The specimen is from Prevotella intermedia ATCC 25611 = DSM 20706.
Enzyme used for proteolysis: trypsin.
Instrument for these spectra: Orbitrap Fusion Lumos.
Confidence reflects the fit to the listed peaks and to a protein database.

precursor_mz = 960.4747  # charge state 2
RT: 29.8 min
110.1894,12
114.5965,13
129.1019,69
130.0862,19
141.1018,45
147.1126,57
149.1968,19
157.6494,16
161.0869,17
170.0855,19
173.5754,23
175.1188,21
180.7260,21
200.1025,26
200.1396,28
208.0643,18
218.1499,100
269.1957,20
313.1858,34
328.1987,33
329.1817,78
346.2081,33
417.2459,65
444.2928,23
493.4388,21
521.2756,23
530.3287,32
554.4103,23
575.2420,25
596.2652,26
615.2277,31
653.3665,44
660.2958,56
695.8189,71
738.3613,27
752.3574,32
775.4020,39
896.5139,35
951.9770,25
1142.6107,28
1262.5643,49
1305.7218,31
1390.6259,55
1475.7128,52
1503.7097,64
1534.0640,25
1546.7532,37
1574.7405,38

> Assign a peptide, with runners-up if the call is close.
APSDEDTRYNLQLAQAK 99%

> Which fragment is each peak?
129.1019 is y1-H2O | 130.0862 is y1-NH3 | 141.1018 is a2 | 147.1126 is y1 | 200.1025 is int. AQ | 200.1396 is y2-H2O | 218.1499 is y2 | 313.1858 is int. QLA | 328.1987 is y3-H2O | 329.1817 is y3-NH3 | 346.2081 is y3 | 417.2459 is y4 | 530.3287 is y5 | 575.2420 is b10²⁺ | 615.2277 is b6 | 653.3665 is y11²⁺ | 695.8189 is b12²⁺ | 752.3574 is b13²⁺ | 775.4020 is y13²⁺ | 1262.5643 is b11 | 1305.7218 is y11 | 1390.6259 is b12 | 1475.7128 is a13 | 1503.7097 is b13 | 1546.7532 is a14 | 1574.7405 is b14